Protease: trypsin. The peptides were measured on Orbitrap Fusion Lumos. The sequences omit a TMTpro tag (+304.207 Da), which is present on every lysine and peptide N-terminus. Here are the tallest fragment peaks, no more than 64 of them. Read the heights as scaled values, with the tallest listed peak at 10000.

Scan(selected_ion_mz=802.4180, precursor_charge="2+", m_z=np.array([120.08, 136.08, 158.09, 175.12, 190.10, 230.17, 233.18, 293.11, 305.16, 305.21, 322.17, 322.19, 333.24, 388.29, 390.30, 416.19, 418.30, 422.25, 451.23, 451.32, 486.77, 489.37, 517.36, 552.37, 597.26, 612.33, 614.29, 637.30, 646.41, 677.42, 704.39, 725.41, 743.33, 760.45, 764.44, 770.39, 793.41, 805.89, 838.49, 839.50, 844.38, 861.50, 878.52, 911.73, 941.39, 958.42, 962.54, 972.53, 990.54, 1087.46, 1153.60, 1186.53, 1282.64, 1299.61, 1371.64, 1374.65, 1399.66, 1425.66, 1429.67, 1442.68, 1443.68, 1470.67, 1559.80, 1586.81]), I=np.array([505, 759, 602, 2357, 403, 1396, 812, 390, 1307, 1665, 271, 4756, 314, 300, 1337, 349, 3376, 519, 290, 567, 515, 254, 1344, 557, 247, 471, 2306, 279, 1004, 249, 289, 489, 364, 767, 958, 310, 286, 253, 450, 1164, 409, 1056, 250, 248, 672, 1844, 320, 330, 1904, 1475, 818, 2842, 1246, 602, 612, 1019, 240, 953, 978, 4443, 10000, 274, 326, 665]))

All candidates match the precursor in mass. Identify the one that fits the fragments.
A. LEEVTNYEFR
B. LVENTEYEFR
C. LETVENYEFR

Answer: B, LVENTEYEFR.

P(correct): 0.99
Assignments:
immonium F 120.08
immonium Y 136.08
y1-NH3 158.09
y1 175.12
internal EY 293.11
y2-NH3 305.16
whole tag 305.21
y2 322.19
a1 390.30
b1 418.30
y3 451.23
a2 489.37
b2 517.36
y4-NH3 597.26
y4 614.29
b3 646.41
y5 743.33
b4 760.45
p-H2O++ 793.41
y6 844.38
b5 861.50
y7-NH3 941.39
y7 958.42
a6 962.54
b6-H2O 972.53
b6 990.54
y8 1087.46
b7 1153.60
y9 1186.53
b8 1282.64